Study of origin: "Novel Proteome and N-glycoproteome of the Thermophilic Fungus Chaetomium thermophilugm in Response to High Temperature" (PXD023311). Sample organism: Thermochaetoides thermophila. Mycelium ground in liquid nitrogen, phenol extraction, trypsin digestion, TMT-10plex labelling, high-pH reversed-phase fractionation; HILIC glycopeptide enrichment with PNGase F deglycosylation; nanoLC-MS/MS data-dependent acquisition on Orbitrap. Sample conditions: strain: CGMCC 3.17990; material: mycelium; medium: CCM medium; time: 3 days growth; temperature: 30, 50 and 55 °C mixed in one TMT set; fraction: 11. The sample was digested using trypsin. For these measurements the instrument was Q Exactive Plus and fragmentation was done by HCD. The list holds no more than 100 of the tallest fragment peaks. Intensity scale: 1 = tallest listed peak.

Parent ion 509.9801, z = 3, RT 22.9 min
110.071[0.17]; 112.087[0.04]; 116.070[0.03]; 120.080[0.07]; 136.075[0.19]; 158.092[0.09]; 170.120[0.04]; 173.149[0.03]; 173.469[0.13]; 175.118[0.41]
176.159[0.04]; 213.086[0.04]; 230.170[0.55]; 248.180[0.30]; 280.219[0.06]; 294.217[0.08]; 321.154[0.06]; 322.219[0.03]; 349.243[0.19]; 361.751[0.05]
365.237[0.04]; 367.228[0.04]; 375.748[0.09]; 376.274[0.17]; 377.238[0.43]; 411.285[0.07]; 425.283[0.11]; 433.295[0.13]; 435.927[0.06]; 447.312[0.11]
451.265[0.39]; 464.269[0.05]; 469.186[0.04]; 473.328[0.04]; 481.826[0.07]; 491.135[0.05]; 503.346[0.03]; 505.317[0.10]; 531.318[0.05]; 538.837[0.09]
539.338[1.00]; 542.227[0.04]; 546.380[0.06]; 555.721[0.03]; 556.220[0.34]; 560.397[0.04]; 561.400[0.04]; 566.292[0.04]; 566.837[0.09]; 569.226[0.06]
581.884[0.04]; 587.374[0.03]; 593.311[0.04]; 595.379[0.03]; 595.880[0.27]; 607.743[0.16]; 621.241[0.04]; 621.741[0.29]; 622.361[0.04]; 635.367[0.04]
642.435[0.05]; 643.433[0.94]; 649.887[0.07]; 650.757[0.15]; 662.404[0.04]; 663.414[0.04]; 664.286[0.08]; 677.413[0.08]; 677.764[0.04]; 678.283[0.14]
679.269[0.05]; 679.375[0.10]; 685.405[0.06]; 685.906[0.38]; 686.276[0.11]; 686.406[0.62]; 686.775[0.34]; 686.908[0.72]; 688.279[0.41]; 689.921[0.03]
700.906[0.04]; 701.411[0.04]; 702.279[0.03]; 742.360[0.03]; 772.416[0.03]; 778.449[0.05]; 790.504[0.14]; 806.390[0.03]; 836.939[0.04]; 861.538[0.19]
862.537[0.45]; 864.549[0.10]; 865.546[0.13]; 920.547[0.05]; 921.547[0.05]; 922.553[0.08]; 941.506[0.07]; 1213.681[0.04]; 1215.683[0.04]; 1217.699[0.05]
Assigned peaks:
ion	m/z
y1 +R	175.118
y3 +LY	451.265
y4 +D	566.292
y5 +L	679.375
y6 +V	778.449
y7 +Y	941.506
b1^2+ +[+229.1629]-K[+229.1629]	294.217
b2^2+ +Y	375.748
b3^2+ +V	425.283
b4^2+ +L	481.826
b5^2+ +D	539.338
b6^2+ +L	595.880
b7^2+ +Y	677.413
y1-NH3	158.092
y2-NH3	321.154
immonium R-NH3	112.087
immonium Y	136.075
cleaved tag	230.170
Peptide: [+229.1629]-K[+229.1629]YVLDLYR (near certain)
Mods: a TMT 6/10/11-plex tag on the N-terminus and a TMT 6/10/11-plex tag on K1 | Formula: C67[13C]8H120N14[15N]2O17 | Error: -2.7 ppm | Intensity explained: 27% | Backbone bonds with an ion: 7 of 7 | From protein: Clustered mitochondria protein homolog (CLU1, G0S6Y4) | Observed mass: 1526.918 Da